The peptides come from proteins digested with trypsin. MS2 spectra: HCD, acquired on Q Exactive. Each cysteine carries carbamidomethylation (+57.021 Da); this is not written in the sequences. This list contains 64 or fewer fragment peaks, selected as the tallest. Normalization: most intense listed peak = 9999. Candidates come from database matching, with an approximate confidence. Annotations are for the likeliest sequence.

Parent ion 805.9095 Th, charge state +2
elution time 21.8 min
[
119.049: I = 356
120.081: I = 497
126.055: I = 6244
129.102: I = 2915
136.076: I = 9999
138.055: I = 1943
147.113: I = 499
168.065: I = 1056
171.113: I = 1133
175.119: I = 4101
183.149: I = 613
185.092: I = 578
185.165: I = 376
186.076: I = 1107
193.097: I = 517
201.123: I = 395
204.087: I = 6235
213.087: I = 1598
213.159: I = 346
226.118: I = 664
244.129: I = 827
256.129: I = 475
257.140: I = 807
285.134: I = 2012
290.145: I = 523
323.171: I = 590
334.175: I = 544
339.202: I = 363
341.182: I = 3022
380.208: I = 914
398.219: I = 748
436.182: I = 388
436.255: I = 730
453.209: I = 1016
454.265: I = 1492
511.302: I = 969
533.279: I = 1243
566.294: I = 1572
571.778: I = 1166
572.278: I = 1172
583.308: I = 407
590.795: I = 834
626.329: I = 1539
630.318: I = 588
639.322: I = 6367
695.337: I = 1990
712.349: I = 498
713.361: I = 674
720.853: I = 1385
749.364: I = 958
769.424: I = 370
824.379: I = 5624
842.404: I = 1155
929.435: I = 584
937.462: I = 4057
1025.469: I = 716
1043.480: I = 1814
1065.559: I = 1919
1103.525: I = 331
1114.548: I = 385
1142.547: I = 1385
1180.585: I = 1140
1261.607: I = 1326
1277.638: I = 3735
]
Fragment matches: y1 at 175.119, y2 at 290.145, y3 at 453.209, y4 at 566.294, y5 at 695.337, y6 at 824.379, y7 at 937.462, y8 at 1065.559, y8^2 at 533.279, y9 at 1180.585, y9^2 at 590.795, y10 at 1277.638, y10^2 at 639.322, y11^2 at 720.853, y12^2 at 749.364, b2 at 171.113, b3 at 334.175, y3-NH3 at 436.182, y10-H2O^2 at 630.318, b7-H2O at 769.424, int. PD-CO at 185.092, int. PD at 213.087, int. DK at 244.129, int. PDK at 341.182, int. PDKI at 454.265, int. PDKIE at 583.308, int. PDKIEE at 712.349, immonium Y at 136.076
Proposed sequence: IGYPDKIEEIYDR (confidence 99%)
Modifications: none
Bond coverage: 12 of 12
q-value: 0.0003
Precursor neutral mass: 1609.804 Da